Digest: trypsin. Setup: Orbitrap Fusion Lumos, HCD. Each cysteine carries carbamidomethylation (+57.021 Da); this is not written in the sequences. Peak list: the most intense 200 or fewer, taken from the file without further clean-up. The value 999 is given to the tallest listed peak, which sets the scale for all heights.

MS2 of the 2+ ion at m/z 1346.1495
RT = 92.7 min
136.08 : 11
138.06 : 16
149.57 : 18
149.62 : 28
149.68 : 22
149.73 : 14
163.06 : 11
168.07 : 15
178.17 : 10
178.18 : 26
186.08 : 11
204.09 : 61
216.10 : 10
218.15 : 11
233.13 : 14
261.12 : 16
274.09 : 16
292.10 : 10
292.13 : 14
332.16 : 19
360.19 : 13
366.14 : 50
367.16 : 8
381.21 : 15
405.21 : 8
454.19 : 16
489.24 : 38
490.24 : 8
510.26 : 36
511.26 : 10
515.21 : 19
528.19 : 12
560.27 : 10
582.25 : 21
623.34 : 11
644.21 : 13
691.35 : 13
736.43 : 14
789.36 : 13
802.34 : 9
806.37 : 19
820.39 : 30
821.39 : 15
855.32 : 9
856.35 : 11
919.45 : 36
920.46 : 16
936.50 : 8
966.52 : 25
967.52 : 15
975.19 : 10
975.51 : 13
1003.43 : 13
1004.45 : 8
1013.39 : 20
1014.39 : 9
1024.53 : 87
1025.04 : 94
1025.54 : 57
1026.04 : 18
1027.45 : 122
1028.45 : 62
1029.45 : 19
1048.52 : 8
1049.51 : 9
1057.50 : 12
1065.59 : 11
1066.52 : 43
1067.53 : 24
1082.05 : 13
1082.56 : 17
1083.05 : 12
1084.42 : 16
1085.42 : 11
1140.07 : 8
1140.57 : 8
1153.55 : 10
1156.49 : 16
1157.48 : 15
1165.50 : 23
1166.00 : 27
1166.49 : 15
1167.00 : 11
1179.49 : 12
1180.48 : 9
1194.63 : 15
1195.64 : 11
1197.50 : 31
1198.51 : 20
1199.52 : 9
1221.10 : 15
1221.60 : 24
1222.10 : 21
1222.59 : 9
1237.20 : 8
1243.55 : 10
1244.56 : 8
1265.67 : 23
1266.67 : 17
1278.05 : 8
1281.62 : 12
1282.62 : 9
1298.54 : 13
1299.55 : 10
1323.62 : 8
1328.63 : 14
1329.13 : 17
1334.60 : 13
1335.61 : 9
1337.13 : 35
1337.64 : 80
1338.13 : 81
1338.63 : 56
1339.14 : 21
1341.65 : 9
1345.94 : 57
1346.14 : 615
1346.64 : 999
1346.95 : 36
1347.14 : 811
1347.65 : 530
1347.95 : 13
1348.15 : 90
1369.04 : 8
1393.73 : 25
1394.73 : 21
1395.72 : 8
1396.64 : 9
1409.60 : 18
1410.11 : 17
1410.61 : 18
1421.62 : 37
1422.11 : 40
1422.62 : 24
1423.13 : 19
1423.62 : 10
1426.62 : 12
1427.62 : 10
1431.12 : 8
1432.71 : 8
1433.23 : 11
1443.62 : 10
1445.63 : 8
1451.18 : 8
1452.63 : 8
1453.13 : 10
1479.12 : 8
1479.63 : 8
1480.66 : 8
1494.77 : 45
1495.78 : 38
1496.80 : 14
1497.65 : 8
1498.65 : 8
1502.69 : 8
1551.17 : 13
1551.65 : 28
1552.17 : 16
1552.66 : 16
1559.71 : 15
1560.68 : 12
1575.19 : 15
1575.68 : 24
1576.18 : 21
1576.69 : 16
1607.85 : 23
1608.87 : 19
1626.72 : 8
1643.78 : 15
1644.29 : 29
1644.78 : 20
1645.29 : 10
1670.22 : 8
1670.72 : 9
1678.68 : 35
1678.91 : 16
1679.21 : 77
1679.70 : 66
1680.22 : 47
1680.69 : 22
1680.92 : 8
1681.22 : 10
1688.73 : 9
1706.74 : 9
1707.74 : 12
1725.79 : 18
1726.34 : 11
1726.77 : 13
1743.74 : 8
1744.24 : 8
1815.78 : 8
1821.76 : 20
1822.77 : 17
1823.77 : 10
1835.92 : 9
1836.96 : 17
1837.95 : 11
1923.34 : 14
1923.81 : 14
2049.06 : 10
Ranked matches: unassigned
Precursor neutral mass: 2690.284 Da